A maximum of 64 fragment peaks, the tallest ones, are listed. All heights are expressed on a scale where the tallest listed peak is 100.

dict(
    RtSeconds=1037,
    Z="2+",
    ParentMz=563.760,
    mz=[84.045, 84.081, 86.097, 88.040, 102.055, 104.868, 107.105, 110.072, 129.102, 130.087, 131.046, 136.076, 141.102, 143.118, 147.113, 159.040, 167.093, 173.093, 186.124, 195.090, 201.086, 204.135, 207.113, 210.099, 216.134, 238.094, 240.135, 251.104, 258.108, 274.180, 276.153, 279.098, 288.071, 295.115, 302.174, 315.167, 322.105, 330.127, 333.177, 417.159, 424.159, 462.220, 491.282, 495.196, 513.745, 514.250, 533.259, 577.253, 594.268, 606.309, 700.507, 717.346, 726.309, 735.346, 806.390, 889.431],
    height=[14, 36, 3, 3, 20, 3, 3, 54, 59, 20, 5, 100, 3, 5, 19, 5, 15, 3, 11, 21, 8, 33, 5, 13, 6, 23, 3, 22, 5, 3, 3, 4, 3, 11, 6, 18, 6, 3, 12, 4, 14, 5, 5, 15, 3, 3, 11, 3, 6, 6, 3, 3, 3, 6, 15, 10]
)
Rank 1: (+43.01)-GHGEAVAEEGK, 0.90
Theoretical neutral mass: 1125.5051 Da
Explained intensity: 59%
Bond coverage: 10 of 10
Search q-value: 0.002
Residues the ladder does not order: none
Labelled peaks: y1-H2O = 129.102, immonium H = 110.072, immonium K-NH3 = 84.081, y2 = 204.135, b2 = 238.094, immonium E = 102.055, y1-NH3 = 130.087, y1 = 147.113, y3-H2O = 315.167, b5 = 495.196, immonium E-H2O = 84.045, b4 = 424.159, a2 = 210.099, y3 = 333.177, y5 = 533.259, b3 = 295.115, y2-H2O = 186.124, y9 = 889.431, b6 = 594.268, internal-GEA = 258.108, y4 = 462.220, y10++ isotope = 514.250, y10++ = 513.745

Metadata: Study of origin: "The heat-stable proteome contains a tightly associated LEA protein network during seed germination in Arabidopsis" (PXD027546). Sample from Arabidopsis thaliana. Sample conditions: strain: Col-0; genotype: wild type; extract: heat-stable protein fraction. Protein digestion was performed with trypsin. Note that the data were acquired on Q Exactive HF with HCD fragmentation.